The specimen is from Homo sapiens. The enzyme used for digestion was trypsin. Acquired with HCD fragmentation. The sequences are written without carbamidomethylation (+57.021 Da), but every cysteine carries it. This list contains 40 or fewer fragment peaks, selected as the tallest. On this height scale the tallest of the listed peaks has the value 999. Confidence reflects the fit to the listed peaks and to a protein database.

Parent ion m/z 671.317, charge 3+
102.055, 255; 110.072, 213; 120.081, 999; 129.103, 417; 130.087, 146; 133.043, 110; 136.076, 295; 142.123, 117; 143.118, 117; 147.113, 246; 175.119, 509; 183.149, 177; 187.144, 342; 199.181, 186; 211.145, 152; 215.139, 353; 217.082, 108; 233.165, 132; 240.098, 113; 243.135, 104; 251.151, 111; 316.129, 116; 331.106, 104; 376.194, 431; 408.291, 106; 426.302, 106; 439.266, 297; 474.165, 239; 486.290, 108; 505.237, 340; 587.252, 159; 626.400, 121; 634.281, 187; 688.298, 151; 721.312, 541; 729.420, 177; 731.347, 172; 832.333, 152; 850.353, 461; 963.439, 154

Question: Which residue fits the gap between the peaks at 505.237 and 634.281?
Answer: Spacing 129.044 -> glutamate (E), residue mass 129.043.

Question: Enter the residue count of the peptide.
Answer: 18 amino acid residues.

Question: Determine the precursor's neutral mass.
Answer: Multiplying (m/z − 1.00728) by 3 gives a neutral mass of 2010.929 Da.

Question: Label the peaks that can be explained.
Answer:
F immonium	120.08
y7	721.31
y1	175.12
y8	850.35
y4	376.19
b2	215.14
a2	187.14
y5	505.24
E immonium	102.06
int(PSCE)	474.17
y6	634.28
int(PSCEI)	587.25
y9	963.44
b6	688.30
C(cam) immonium	133.04
int(ES)	217.08
int(EI)	243.14

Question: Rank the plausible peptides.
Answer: LTPSCEITFIESEEGSGR
Assignment confidence: confident

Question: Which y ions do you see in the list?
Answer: y1, y4, y5, y6, y7, y8 and y9.

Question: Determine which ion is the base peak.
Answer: The ion F immonium accounts for m/z 120.081: the immonium ion of phenylalanine.